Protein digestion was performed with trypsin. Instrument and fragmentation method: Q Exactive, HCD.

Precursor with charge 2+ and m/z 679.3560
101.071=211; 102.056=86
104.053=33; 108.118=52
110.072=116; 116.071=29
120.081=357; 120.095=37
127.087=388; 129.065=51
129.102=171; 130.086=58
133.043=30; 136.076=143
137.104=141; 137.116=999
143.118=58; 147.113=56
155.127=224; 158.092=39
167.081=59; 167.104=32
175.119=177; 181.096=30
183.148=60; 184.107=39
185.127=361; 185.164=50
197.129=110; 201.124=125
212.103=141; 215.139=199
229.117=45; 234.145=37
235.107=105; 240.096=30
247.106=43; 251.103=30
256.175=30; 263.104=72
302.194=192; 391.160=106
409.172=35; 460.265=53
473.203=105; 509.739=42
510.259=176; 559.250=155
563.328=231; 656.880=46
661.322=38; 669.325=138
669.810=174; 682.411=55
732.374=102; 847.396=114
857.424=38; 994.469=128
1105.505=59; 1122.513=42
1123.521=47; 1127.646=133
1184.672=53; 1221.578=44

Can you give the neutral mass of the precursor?
Applying (m/z − 1.00728) × 2 yields 1356.697 Da.

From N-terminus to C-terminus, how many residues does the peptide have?
12 residues.

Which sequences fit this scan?
K[Label:13C(6)15N(2)]VQFDGTNSAFK[Label:13C(6)15N(2)] (99%)

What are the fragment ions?
101.071 -> Imm-Q, 120.081 -> Imm-F, 137.116 -> y1-H2O, 155.127 -> y1, 302.194 -> y2, 460.265 -> y4, 732.374 -> y7, 847.396 -> y8, 994.469 -> y9, 1105.505 -> y10-NH3, 1122.513 -> y10, 1123.521 -> y10 iso1, 1221.578 -> y11

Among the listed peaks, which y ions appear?
y1, y2, y4, y7, y8, y9, y10 and y11.

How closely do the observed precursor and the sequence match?
By calculation the m/z is 679.3577, which means an error of -2.5 ppm.

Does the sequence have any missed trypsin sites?
No.

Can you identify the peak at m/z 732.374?
The ion observed at m/z 732.374 is y7. It represents the last 7 residues (GTNSAFK), charge 1+.